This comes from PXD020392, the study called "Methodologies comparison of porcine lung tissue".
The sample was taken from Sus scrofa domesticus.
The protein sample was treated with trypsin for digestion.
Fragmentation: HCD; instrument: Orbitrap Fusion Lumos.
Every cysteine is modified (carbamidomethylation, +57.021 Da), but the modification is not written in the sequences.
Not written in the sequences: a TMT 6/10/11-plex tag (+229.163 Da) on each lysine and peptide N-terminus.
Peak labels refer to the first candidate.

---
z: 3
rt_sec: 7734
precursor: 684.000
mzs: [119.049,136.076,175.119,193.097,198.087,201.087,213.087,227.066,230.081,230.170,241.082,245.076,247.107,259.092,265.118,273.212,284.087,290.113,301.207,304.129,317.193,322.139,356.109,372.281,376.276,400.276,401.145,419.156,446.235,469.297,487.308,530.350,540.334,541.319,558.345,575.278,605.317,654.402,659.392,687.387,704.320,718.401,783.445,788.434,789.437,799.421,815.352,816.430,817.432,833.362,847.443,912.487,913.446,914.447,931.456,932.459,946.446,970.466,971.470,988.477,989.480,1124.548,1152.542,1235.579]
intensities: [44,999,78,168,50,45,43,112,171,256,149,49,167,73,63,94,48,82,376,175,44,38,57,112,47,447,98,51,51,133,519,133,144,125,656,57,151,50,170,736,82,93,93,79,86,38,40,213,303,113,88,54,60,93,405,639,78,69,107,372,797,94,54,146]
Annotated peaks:
| m/z | ion |
|---|---|
| 175.119 | y1 +R |
| 317.193 | y3 +AA |
| 446.235 | y4 +E |
| 575.278 | y5 +E |
| 704.320 | y6 +E |
| 833.362 | y7 +E |
| 946.446 | y8 +L |
| 605.317 | b3 +M[Oxidation]LD |
| 718.401 | b4 +L |
| 847.443 | b5 +E |
| 815.352 | y7-H2O |
| 541.319 | b3-CH4SO |
| 654.402 | b4-CH4SO |
| 783.445 | b5-CH4SO |
| 912.487 | b6-CH4SO |
| 230.170 | whole tag |
ID: M[Oxidation]LDLEEQLEEEEAAR
Assignment confidence: 0.90
Modifications: oxidation on M1; Formula: C82[13C]4H141N20[15N]O34S; Intensity explained: 13%; Backbone bonds with an ion: 10 of 14; Neutral mass: 2048.978 Da; Order taken from the database: M1-D3, E6-Q7